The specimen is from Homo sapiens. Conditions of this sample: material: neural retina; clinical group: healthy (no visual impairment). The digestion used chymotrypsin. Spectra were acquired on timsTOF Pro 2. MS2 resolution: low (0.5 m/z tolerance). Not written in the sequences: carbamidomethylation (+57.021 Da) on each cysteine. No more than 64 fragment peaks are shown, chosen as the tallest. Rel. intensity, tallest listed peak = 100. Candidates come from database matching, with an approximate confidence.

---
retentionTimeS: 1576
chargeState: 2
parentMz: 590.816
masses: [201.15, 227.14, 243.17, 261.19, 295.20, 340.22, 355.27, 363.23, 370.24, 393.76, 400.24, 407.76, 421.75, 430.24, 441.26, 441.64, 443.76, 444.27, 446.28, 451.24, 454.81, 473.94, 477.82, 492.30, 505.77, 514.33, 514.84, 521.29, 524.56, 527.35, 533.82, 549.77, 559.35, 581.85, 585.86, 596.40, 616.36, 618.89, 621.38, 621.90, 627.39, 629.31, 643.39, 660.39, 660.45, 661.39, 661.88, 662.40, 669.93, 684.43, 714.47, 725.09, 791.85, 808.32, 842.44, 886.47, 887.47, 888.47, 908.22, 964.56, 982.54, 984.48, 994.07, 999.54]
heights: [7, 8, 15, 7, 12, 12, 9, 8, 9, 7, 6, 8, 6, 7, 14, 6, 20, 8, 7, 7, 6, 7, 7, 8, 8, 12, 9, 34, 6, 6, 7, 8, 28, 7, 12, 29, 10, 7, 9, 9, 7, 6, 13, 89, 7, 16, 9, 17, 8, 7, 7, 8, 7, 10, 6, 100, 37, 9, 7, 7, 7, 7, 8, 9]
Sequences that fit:
1) M[+15.9949]AKVLTPELY [99%]
Modified residues: oxidation on M1
Elemental formula: C54H89N11O16S
Calculated mass: 1179.6209 Da
Matched intensity: 45%
Backbone bonds with an ion: 5 of 9
Source protein: Creatine kinase B-type (CKB, P12277)
Location: 30-39
Organism: Homo sapiens
Precursor neutral mass: 1179.617 Da
Fragment ions: 886.47 b8, 660.39 b6, 887.47 b8 iso1, 521.29 y4, 559.35 b5, 443.76 b8++, 643.39 b6-NH3, 295.20 y2, 999.54 b9, 982.54 b9-NH3, 201.15 b2-H2O, 446.28 b4, 581.85 prec-H2O++